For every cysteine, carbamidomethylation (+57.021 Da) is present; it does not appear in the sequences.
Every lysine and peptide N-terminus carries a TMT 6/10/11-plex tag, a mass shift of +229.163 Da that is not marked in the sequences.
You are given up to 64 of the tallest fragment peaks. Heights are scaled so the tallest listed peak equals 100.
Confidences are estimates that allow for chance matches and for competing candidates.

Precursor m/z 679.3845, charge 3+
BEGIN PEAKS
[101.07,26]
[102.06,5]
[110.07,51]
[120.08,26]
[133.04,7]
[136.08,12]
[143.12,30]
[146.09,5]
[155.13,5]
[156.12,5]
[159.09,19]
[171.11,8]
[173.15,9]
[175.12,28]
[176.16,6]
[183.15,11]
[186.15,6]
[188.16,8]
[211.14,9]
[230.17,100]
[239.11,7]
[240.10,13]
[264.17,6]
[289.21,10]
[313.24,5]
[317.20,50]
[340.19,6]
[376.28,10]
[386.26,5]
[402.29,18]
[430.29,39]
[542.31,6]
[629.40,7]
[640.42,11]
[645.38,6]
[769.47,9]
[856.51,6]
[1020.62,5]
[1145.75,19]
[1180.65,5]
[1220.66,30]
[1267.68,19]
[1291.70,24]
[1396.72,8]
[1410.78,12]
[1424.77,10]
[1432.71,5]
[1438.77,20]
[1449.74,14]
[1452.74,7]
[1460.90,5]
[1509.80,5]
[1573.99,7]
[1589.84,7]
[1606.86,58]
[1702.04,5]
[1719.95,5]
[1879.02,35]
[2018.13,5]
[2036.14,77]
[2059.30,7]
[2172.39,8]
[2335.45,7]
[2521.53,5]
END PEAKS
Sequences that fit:
#1 SIPLESCFNINKR, almost certain
Modifications: only the fixed ones
Chemical formula: C84[13C]8H152N22[15N]2O25S
Error: +1.3 ppm
Matched intensity: 51%
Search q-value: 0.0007
Protein match: Insulin receptor substrate 1 (IRS1, P35568)
Measured neutral mass: 2035.132 Da
Residues whose order the peaks leave open: F8-K12
What each peak is:
Imm-E: 102.06
Imm-F: 120.08
Imm-C(cam): 133.04
y1: 175.12
tag ion: 230.17
a1: 289.21
b1: 317.20
PLE internal: 340.19
a2: 402.29
b2: 430.29
y3-17: 629.40
b4: 640.42
b5: 769.47
b6: 856.51
y6: 1020.62
y7: 1180.65
y8: 1267.68
y9: 1396.72
y10: 1509.80
y11-17: 1589.84
y11: 1606.86
y12: 1719.95
parent: 2036.14

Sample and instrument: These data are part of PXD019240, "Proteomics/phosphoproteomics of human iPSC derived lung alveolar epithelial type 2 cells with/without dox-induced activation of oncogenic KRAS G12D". Organism(s): Homo sapiens. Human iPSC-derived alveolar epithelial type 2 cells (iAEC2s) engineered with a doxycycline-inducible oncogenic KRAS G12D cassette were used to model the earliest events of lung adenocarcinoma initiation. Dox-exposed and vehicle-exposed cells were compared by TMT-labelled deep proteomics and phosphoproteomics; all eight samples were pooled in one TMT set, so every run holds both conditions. The sample: strain: iPSC line with NKX2-1 GFP and SFTPC tdTomato reporters; material: iPSC-derived alveolar epithelial type 2 cells; genotype: doxycycline-inducible KRAS G12D in AAVS1; extract: whole proteome; tmt mix: doxycycline vs vehicle. The enzyme used for digestion was trypsin. Run on Q Exactive HF-X. Charge deconvolution was applied to those fragments whose charge was readable.